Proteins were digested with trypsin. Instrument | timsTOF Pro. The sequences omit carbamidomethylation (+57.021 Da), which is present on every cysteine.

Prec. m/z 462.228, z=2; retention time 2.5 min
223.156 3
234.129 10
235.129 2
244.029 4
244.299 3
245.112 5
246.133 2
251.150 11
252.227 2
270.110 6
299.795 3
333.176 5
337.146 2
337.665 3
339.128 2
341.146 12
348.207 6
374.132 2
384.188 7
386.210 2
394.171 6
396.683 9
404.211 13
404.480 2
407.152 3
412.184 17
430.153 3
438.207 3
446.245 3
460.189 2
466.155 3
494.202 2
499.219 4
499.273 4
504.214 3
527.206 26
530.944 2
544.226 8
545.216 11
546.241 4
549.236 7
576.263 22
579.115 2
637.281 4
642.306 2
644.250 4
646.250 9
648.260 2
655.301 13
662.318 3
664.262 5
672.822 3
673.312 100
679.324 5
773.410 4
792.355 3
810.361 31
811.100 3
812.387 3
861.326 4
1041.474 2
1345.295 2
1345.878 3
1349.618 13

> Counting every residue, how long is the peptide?
Residue count: 9.

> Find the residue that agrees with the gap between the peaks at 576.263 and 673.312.
Here the gap is 97.049, a match for proline (P) with its residue mass of 97.053.

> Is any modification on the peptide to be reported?
No modification to report.

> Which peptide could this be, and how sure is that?
IHPGDAADK
Assignment confidence: very high

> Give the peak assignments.
223.156 a2, 245.112 y2-17, 251.150 b2, 270.110 int. PGD, 333.176 y3, 341.146 int. PGDA, 348.207 b3, 386.210 y4-18, 396.683 y8-18^2+, 404.211 y4, 412.184 int. PGDAA, 527.206 int. PGDAAD, 576.263 y6, 655.301 y7-18, 662.318 b7, 673.312 y7, 792.355 y8-18, 810.361 y8